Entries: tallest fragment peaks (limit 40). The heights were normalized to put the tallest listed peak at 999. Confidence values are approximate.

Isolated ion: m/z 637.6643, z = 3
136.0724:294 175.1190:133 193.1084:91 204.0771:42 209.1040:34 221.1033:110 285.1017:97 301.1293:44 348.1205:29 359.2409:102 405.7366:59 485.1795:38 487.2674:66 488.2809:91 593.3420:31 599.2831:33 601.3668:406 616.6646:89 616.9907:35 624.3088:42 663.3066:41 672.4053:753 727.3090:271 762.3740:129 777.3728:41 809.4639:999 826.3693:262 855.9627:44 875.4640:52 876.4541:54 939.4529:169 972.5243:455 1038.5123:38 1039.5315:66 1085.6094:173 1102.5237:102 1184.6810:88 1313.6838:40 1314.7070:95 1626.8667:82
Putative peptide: HM(+15.99)EALEVLYHALELAR, very strong, 99%
PTMs: oxidation on M2 | Formula: C85H135N23O25S | Calculated monoisotopic mass: 1909.9720 Da | Cleavages seen: 11 of 15 | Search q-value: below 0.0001 | Protein: Methyltransferase (SMACR_05314, A0A8S8ZY20) | Position in protein: 124-139 | Species: Sordaria macrospora | Neutral mass: 1909.971 Da
Labelled peaks: 175.1190 = y1 +R; 359.2409 = y3 +LA; 488.2809 = y4 +E; 601.3668 = y5 +L; 672.4053 = y6 +A; 809.4639 = y7 +H; 972.5243 = y8 +Y; 1085.6094 = y9 +L; 1184.6810 = y10 +V; 1626.8667 = y14; 285.1017 = b2 +HM(+15.99); 485.1795 = b4 +EA; 727.3090 = b6 +LE; 826.3693 = b7 +V; 939.4529 = b8 +L; 1102.5237 = b9 +Y; 221.1033 = b2-CH4SO; 663.3066 = b6-CH4SO; 762.3740 = b7-CH4SO; 875.4640 = b8-CH4SO; 209.1040 = HA internal; 301.1293 = YH internal; 348.1205 = M(+15.99)EA internal

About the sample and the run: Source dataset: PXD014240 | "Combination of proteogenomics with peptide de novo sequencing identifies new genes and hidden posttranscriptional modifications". Sampled organism(s): Sordaria macrospora. Protease used: trypsin.